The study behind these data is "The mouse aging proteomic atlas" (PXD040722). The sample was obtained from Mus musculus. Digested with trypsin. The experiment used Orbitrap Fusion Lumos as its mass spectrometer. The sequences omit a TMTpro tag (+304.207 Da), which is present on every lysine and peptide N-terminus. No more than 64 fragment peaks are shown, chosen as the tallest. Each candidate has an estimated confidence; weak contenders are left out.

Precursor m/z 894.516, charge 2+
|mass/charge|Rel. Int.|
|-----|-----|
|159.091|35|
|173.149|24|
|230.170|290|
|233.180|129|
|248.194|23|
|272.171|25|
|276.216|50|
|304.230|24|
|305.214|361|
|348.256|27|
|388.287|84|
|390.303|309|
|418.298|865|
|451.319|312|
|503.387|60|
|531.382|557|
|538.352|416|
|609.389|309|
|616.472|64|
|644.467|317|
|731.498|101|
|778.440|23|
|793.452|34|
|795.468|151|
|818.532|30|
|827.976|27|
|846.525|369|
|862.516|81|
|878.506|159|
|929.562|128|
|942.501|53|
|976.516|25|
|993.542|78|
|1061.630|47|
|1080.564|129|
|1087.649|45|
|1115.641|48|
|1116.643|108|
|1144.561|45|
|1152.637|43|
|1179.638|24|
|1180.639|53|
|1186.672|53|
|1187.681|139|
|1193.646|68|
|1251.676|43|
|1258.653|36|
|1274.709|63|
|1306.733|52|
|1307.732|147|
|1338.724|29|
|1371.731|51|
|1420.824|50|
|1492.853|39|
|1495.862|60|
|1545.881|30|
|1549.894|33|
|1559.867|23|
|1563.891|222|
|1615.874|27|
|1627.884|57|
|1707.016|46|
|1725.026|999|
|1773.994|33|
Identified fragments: 451.319 [y1+], 538.352 [y2+], 609.389 [y3+], 795.468 [y4+], 942.501 [y5+], 1144.561 [y7+], 418.298 [b1+], 531.382 [b2+], 644.467 [b3+], 731.498 [b4+], 846.525 [b5+], 1179.638 [b7+], 778.440 [y4-NH3+], 878.506 [y5-CH4SO+], 1080.564 [y7-CH4SO+], 1193.646 [y8-CH4SO+], 1306.733 [y9-CH4SO+], 929.562 [b6-CH4SO+], 1115.641 [b7-CH4SO+], 1186.672 [b8-CH4SO+], 390.303 [a1+], 503.387 [a2+], 616.472 [a3+], 818.532 [a5+], 862.516 [precursor-CH4SO++], 159.091 [Imm-W], 305.214 [intact tag]
Assignment: LLLSDM(ox)WASK
ID confidence: confident, 99%
Molecular formula: C69[13C]14H136N14[15N]4O22S; Monoisotopic mass: 1787.0148 Da; Share of listed intensity explained: 61%; Bond coverage: 9 of 9; Source protein: Plakophilin-1 (Pkp1, P97350); Protein positions: 687-696; Order not fixed by the main ion series: none